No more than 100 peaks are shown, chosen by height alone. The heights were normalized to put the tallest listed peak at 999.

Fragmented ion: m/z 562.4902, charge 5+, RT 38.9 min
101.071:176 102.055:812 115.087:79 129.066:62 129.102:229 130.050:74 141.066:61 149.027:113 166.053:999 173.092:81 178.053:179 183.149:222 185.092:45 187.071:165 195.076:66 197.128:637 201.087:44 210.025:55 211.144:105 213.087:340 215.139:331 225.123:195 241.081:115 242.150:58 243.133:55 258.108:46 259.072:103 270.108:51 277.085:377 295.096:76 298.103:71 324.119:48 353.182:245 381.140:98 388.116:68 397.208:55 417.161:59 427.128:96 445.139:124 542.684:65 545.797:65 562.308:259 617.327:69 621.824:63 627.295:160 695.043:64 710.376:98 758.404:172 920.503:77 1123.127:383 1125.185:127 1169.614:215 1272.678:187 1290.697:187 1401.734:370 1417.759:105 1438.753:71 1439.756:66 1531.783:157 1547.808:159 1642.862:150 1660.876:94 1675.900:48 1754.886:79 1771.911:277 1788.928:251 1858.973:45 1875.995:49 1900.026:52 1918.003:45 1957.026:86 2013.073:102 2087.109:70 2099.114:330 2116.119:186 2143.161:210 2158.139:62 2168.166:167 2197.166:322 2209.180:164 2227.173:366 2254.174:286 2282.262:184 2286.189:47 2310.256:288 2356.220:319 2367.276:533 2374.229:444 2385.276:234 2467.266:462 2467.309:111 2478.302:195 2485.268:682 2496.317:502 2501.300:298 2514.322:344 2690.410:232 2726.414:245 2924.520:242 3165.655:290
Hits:
- ELQEGARQKLHELQEKLSPLGEEM(+15.99) (confidence 90%)
Modified residues: oxidation on M24; Elemental formula: C119H198N34O42S; Monoisotopic mass: 2807.4124 Da; Mass error: +0.8 ppm; Explained intensity: 42%; Bonds covered: 8 of 23; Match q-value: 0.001; Protein's organism: Homo sapiens; Neutral mass: 2807.415 Da; Order not shown by the fragments: E1-L2, Q3-H11, L13-Q14, E15-K16, L17-G21
Marked peaks: 166.053 y1, 102.055 a1, 2367.276 b21-H2O, 2496.317 b22-H2O, 2374.229 y21-CH4SO, 277.085 y2-H2O, 1401.734 b12-H2O, 2514.322 b22, 215.139 a2, 2197.166 b19-H2O, 2310.256 b20-H2O, 1771.911 b15-H2O, 353.182 b3-H2O, 2385.276 b21, 225.123 b2-H2O, 1272.678 b11-H2O, 1290.697 b11, 101.071 imm Q, 758.404 b13-NH3(2+), 627.295 y6-CH4SO, 1642.862 b14-H2O, 2013.073 b17-H2O, 710.376 b12(2+), 1660.876 b14, 295.096 y2, 417.161 y4-CH4SO, 397.208 internal PLGE, 243.133 b2, 1900.026 b16-H2O, 258.108 internal EGA, 1918.003 b16

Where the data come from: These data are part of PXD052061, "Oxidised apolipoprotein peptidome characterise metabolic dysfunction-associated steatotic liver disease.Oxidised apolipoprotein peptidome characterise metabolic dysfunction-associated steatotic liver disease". Origin (species): Homo sapiens. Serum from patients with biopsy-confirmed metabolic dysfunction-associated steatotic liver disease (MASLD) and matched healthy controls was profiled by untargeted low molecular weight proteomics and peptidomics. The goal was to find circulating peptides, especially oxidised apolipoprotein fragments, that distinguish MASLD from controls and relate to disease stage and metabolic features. Experimental condition: material: serum. Protease: none. The mass spectrometer was Q Exactive.